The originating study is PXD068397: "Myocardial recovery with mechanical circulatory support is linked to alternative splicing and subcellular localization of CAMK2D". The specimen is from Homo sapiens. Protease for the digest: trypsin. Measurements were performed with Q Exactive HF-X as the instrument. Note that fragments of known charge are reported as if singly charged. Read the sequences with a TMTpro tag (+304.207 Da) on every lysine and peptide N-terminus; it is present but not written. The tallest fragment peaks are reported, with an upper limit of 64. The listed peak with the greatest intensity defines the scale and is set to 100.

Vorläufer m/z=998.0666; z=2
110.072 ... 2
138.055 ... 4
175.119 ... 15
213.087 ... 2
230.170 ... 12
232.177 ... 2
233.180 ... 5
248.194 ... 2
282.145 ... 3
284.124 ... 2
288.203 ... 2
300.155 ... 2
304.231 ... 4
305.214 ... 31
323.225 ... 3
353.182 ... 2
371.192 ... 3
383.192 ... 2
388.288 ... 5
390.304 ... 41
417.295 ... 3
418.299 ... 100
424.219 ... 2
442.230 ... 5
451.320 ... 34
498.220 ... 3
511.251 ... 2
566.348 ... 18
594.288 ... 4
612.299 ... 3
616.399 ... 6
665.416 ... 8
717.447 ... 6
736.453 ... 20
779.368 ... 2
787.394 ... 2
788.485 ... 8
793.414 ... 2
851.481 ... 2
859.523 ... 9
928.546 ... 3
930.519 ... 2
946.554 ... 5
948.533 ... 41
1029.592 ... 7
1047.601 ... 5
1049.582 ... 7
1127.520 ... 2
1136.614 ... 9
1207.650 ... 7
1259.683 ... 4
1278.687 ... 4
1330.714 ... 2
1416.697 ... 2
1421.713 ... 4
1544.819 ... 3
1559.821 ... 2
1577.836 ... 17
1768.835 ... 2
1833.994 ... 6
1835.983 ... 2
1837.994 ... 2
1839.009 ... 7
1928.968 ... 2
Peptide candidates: {"LPTTAASTPDAVDK": "uncertain, 50%", "IPTTAASTPDAVDK": "uncertain, 50%"}
Leucine and isoleucine cannot be told apart here.
Measured neutral mass: 1994.119 Da
Fragment ions under the best match: internal PD (213.09), internal PTT-H2O (282.15), internal PDA (284.12), internal PTT (300.16), whole tag (305.21), internal PTTA (371.19), internal PDAV (383.19), a1 (390.30), b1 (418.30), internal PTTAA (442.23), y1 (451.32), internal PDAVD (498.22), y2 (566.35), b3 (616.40), y3 (665.42), b4 (717.45), y4 (736.45), b5 (788.49), y5 (851.48), b6 (859.52), b7-H2O (928.55), y6-H2O (930.52), b7 (946.55), y6 (948.53), b8-H2O (1029.59), b8 (1047.60), y7 (1049.58), y8 (1136.61), y9 (1207.65), b10 (1259.68), y10 (1278.69), b11 (1330.71), b13 (1544.82), y13-H2O (1559.82), y13 (1577.84)